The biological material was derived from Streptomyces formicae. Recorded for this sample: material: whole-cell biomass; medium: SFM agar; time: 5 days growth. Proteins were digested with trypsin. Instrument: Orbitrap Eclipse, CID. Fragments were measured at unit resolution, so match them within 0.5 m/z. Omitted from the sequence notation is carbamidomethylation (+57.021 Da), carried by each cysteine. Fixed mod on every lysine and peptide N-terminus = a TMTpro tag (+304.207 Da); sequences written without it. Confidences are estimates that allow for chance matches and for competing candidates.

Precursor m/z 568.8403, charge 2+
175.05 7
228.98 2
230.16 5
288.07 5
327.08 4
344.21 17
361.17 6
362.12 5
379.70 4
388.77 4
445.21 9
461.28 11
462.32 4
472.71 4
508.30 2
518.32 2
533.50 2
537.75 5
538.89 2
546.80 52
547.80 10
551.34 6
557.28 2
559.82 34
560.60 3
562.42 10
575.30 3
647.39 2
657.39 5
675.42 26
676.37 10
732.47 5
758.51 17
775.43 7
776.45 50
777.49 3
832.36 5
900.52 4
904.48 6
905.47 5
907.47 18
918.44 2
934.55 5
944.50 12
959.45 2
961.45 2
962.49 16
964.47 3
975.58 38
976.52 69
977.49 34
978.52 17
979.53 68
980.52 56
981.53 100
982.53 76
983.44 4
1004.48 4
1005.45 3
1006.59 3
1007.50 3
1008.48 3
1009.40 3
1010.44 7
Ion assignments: y1 +R = 175.05 | y2 +W = 361.17 | y4 +LT = 575.30 | y5 +T = 676.37 | y6 +V = 775.43 | b2 +GV = 461.28 | b3 +T = 562.42 | b4 +L = 675.42 | b5 +T = 776.45 | b6 +W = 962.49 | y2-17 = 344.21 | y3-17 = 445.21 | y4-18 = 557.28 | b4-18 = 657.39 | b5-18 = 758.51 | b6-18 = 944.50 | a6 = 934.55 | precursor-18^2+ = 559.82 | b5 isotope = 777.49
What it could be:
  GVTLTWR, 99%
Modifications: only the fixed ones
Theoretical neutral mass: 1135.6674 Da
Explained intensity: 27%
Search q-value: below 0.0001
Protein: Ring canal kelch-like protein (KY5_0169, A0A291Q108)
Precursor neutral mass: 1135.666 Da
Order taken from the database: none